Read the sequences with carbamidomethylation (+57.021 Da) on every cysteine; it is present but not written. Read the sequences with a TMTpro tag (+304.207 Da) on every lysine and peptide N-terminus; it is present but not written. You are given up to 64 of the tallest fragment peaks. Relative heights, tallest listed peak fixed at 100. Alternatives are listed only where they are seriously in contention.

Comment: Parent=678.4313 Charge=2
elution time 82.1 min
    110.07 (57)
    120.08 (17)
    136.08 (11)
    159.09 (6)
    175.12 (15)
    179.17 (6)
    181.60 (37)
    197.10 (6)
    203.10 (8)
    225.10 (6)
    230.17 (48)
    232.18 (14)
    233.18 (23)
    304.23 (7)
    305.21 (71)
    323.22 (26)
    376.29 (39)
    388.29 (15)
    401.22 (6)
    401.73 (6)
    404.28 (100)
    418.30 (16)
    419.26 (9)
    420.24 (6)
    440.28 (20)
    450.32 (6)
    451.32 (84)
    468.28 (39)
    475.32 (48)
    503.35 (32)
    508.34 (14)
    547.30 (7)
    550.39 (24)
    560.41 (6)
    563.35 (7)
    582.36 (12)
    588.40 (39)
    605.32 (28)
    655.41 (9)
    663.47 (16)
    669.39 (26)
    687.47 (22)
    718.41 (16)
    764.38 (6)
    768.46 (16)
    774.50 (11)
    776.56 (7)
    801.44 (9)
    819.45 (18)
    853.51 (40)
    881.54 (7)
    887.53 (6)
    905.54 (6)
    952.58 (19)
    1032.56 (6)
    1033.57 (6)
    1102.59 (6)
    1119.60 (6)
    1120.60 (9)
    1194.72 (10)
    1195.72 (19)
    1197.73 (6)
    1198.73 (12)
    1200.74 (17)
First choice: VAIVSMK - confident
PTMs: only the fixed ones | Calculated monoisotopic mass: 1354.8503 Da | Error: -1.7 ppm | Source protein: Bifunctional UDP-N-acetylglucosamine 2-epimerase/N-acetylmannosamine kinase (Gne, Q91WG8) | Position in protein: 421-427 | Neutral mass: 1354.848 Da | Order taken from the database: none
Peak identities:
    110.07 (57) n/a
    120.08 (17) n/a
    136.08 (11) n/a
    159.09 (6) n/a
    175.12 (15) n/a
    179.17 (6) n/a
    181.60 (37) n/a
    197.10 (6) n/a
    203.10 (8) n/a
    225.10 (6) n/a
    230.17 (48) n/a
    232.18 (14) n/a
    233.18 (23) n/a
    304.23 (7) n/a
    305.21 (71) whole tag
    323.22 (26) n/a
    376.29 (39) a1
    388.29 (15) n/a
    401.22 (6) n/a
    401.73 (6) n/a
    404.28 (100) b1
    418.30 (16) n/a
    419.26 (9) n/a
    420.24 (6) n/a
    440.28 (20) n/a
    450.32 (6) n/a
    451.32 (84) y1
    468.28 (39) y6-NH3 2+
    475.32 (48) b2
    503.35 (32) n/a
    508.34 (14) n/a
    547.30 (7) n/a
    550.39 (24) n/a
    560.41 (6) a3
    563.35 (7) n/a
    582.36 (12) y2
    588.40 (39) b3
    605.32 (28) n/a
    655.41 (9) n/a
    663.47 (16) n/a
    669.39 (26) y3
    687.47 (22) b4
    718.41 (16) n/a
    764.38 (6) n/a
    768.46 (16) y4
    774.50 (11) b5
    776.56 (7) n/a
    801.44 (9) n/a
    819.45 (18) n/a
    853.51 (40) n/a
    881.54 (7) y5
    887.53 (6) b6-H2O
    905.54 (6) b6
    952.58 (19) y6
    1032.56 (6) n/a
    1033.57 (6) n/a
    1102.59 (6) n/a
    1119.60 (6) n/a
    1120.60 (9) n/a
    1194.72 (10) n/a
    1195.72 (19) n/a
    1197.73 (6) n/a
    1198.73 (12) n/a
    1200.74 (17) n/a

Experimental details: Sample species: Mus musculus. Conditions of this sample: material: liver; mixed channels: liver from 8 mouse strains (129S1/SvImJ, A/J, C57BL/6J, CAST/EiJ, NOD/ShiLtJ, NZO/HlLtJ, PWK/PhJ, WSB/EiJ). Proteolysis: trypsin. Note that the data were acquired on Orbitrap Eclipse with HCD fragmentation.